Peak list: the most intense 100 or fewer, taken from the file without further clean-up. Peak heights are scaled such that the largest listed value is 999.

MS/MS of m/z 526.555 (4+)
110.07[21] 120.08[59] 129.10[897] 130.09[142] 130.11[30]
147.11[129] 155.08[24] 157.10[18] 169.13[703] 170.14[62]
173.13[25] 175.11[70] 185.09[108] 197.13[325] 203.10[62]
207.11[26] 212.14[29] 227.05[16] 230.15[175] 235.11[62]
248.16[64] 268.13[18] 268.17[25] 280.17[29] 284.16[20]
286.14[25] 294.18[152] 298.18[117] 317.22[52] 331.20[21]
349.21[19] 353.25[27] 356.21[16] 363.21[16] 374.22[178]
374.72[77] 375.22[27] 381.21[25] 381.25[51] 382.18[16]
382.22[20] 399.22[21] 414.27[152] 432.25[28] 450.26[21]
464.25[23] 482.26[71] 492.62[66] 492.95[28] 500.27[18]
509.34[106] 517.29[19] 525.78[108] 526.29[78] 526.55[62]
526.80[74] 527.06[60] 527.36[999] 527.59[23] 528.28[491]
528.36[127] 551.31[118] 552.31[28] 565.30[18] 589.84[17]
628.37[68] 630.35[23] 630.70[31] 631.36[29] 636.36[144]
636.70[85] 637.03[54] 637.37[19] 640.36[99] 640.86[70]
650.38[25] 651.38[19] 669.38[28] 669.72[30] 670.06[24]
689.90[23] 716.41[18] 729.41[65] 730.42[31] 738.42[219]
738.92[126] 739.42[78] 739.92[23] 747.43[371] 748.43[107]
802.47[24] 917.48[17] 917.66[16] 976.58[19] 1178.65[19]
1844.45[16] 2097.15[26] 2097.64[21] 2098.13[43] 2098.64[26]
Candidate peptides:
#1 PVTTTKPVTTTTKPVTTTTK (0.99)
Species: Homo sapiens
Precursor neutral mass: 2102.191 Da
Stretches of unproven order: T12-K13
Interpreted peaks:
- 129.10: y1-H2O+
- 130.09: y1-NH3+
- 130.11: y1-H2O+ 13C
- 147.11: y1+
- 169.13: a2+
- 170.14: a2+ 13C
- 175.11: y3++
- 185.09: internal TT-H2O
- 197.13: b2+
- 203.10: internal TT
- 230.15: y2-H2O+
- 248.16: y2+
- 280.17: b3-H2O+
- 298.18: b3+
- 331.20: y3-H2O+
- 349.21: y3+
- 363.21: b7++
- 374.22: y7++
- 374.72: y7++ 13C
- 375.22: y7++ 13C2
- 381.21: b4-H2O+
- 399.22: b4+
- 432.25: y4-H2O+
- 450.26: y4+
- 482.26: b5-H2O+
- 492.62: y14+++
- 492.95: y14+++ 13C
- 500.27: b5+
- 526.55: p++++
- 551.31: y5+
- 552.31: y5+ 13C
- 589.84: y11++
- 628.37: b6+
- 631.36: y12-H2O++
- 636.36: y18+++
- 636.70: y18+++ 13C
- 637.03: y18+++ 13C2
- 640.36: y12++
- 640.86: y12++ 13C
- 650.38: y6+
- 651.38: y6+ 13C
- 669.38: y19+++
- 669.72: y19+++ 13C
- 670.06: y19+++ 13C2
- 689.90: y13++
- 729.41: y7-H2O+
- 730.42: y7-H2O+ 13C
- 738.42: y14++
- 738.92: y14++ 13C
- 739.42: y14++ 13C2
- 739.92: y14++ 13C3
- 747.43: y7+
- 748.43: y7+ 13C
- 802.47: y15++
- 976.58: y9+
- 1178.65: y11+

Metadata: Taxon: Homo sapiens. Recorded for this sample: material: cells; extract: HLA class I bound peptides (immunoprecipitation); fraction: SCX fraction 2. Peptides were fragmented with HCD.